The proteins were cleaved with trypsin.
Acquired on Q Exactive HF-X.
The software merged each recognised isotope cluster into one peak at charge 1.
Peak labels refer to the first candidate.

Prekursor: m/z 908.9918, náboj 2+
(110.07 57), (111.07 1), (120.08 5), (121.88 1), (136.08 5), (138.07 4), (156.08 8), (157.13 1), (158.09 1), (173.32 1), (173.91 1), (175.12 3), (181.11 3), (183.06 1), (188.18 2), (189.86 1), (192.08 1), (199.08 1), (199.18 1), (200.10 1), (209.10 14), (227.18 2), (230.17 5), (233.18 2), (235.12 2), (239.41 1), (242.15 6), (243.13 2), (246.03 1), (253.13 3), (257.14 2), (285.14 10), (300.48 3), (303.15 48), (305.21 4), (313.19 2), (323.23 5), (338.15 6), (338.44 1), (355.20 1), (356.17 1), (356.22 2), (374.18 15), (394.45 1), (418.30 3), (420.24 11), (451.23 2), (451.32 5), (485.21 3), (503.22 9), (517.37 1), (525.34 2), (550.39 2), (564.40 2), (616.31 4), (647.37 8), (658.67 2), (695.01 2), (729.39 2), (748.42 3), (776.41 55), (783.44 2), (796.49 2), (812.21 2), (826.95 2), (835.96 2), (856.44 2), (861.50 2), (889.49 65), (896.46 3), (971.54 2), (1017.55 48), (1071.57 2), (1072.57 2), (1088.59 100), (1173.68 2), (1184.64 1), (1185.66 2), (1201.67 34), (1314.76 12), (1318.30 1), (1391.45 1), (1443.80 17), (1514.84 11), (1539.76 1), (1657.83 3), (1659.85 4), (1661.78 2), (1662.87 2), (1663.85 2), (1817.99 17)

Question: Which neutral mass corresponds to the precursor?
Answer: Using (m/z − 1.00728) × 2, the mass is 1815.969 Da.

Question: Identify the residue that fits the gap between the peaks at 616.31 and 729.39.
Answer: The step is 113.08; leucine or isoleucine (L/I) has residue mass 113.08 and matches it.

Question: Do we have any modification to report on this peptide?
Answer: Yes. The peptide carries the following: a TMTpro tag on the N-terminus.

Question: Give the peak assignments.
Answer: 303.15 y2, 374.18 y3, 503.22 y4, 616.31 y5, 729.39 y6, 420.24 b1, 647.37 b3, 776.41 b4, 889.49 b5, 1017.55 b6, 1088.59 b7, 1201.67 b8, 1314.76 b9, 1443.80 b10, 1514.84 b11, 285.14 y2-H2O, 356.17 y3-H2O, 485.21 y4-H2O, 1071.57 b7-NH3, 1184.64 b8-NH3, 748.42 a4, 861.50 a5, 1173.68 a8, 181.11 int(AH-CO), 199.18 int(LI-CO), 200.10 int(QA), 209.10 int(AH), 227.18 int(LI), 242.15 int(LQ), 243.13 int(EL), 313.19 int(LQA), 338.15 int(EAH), 356.22 int(LIE), 451.23 int(IEAH), 110.07 immonium H, 120.08 immonium F, 305.21 whole tag

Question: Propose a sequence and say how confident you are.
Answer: (tmtpro)-DLNELQALIEAHF
Confidence: very strong
Next best: none found